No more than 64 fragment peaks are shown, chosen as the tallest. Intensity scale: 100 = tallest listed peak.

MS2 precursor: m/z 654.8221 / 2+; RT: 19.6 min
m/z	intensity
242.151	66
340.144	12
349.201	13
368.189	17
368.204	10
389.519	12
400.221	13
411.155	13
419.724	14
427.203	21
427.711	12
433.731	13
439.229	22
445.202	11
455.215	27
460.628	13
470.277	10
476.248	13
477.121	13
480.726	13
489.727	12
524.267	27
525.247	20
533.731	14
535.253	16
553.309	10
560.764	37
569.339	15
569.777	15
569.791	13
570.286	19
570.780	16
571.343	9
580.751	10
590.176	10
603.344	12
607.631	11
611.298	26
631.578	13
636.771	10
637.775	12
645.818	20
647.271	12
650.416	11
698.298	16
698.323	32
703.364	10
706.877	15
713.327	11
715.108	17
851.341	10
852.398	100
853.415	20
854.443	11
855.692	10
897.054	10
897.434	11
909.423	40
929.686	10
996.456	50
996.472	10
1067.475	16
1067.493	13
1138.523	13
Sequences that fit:
1. AVAASGPGSSFRAM	99%
PTMs: none
Organism: Mus musculus
Observed mass: 1307.630 Da
Residues the ladder does not order: A1-V2, P7-G8, F11-M14
Explained peaks:
242.151	66	b3
340.144	12	?
349.201	13	?
368.189	17	?
368.204	10	?
389.519	12	?
400.221	13	b5
411.155	13	?
419.724	14	?
427.203	21	?
427.711	12	?
433.731	13	?
439.229	22	b6-H2O
445.202	11	?
455.215	27	y9(2+)
460.628	13	?
470.277	10	?
476.248	13	?
477.121	13	?
480.726	13	?
489.727	12	y10-H2O(2+)
524.267	27	y4
525.247	20	y11-H2O(2+)
533.731	14	?
535.253	16	?
553.309	10	?
560.764	37	y12-H2O(2+)
569.339	15	?
569.777	15	y12(2+)
569.791	13	?
570.286	19	?
570.780	16	?
571.343	9	?
580.751	10	?
590.176	10	?
603.344	12	?
607.631	11	?
611.298	26	y5
631.578	13	?
636.771	10	?
637.775	12	?
645.818	20	precursor-H2O(2+)
647.271	12	?
650.416	11	?
698.298	16	?
698.323	32	y6
703.364	10	?
706.877	15	?
713.327	11	?
715.108	17	?
851.341	10	?
852.398	100	y8
853.415	20	?
854.443	11	?
855.692	10	?
897.054	10	?
897.434	11	?
909.423	40	y9
929.686	10	?
996.456	50	y10
996.472	10	?
1067.475	16	?
1067.493	13	y11
1138.523	13	y12

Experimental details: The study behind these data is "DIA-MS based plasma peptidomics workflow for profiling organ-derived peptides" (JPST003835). The sample material stems from Mus musculus. Sample details: material: plasma; extract: endogenous peptide extract. No enzymatic digestion preceded the measurement of these peptides. Spectra from timsTOF HT.